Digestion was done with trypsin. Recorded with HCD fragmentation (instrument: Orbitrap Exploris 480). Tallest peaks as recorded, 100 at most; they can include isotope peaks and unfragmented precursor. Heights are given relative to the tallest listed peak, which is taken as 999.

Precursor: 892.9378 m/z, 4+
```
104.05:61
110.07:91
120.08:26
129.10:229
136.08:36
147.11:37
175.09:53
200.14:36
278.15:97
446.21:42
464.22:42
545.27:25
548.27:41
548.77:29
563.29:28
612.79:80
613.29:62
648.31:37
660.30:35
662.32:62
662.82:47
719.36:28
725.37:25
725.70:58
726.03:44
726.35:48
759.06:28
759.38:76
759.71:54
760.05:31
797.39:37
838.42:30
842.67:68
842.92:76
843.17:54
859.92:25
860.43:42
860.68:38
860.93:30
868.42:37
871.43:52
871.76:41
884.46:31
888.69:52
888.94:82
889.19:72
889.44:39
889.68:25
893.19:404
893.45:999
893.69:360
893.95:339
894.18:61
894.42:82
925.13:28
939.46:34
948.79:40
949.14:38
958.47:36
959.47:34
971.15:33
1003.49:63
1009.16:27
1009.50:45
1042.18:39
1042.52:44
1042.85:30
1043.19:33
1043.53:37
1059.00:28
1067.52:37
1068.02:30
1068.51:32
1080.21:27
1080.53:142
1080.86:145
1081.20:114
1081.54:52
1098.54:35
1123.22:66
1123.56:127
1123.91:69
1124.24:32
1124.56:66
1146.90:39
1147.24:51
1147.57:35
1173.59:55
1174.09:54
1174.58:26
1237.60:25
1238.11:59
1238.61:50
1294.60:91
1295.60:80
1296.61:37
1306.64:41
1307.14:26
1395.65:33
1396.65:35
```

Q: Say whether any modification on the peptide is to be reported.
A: No, none.

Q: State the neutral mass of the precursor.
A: Using (m/z − 1.00728) × 4, the mass is 3567.722 Da.

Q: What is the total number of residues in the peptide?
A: 32 residues long.

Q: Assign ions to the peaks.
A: y1 = 147.11, y2 = 278.15, y4 = 464.22, y5 = 563.29, y6 = 726.35, y7 = 797.39, y8 = 868.42, y9 = 939.46, y10 = 1068.51, y12 = 1294.60, y13 = 1395.65, y22++ = 1237.60, b4 = 446.21, b5 = 545.27, b6 = 660.30, b9 = 958.47, b10++ = 548.27, b11++ = 612.79, b12++ = 662.32, b19+++ = 725.37, b20+++ = 759.06, y1-H2O = 129.10, b23-H2O++ = 1306.64, a2 = 175.09, imm(M) = 104.05, imm(H) = 110.07, imm(Y) = 136.08, b10++ M+1 = 548.77, b11++ M+1 = 613.29, b12++ M+1 = 662.82, b19+++ M+1 = 725.70, b19+++ M+2 = 726.03, b9 M+1 = 959.47, y22++ M+1 = 1238.11, y22++ M+2 = 1238.61, y12 M+1 = 1295.60, y12 M+2 = 1296.61, b23-H2O++ M+1 = 1307.14, y13 M+1 = 1396.65

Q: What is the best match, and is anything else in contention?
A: MAKDVDNALHEVIQTWGHKTPEEAAAYVADMK
Certainty: firm, 99%
Runners-up: n/a

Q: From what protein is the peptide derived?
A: assimilatory sulfite reductase (NADPH) (Amuc_0631, B2UPJ1), residues 335 to 366.

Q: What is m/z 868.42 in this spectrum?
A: Assignment for m/z 868.42: y8, i.e. the last 8 residues (AAYVADMK), charge 1+.

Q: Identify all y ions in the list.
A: y1, y2, y4, y5, y6, y7, y8, y9, y10, y12, y13 and y22.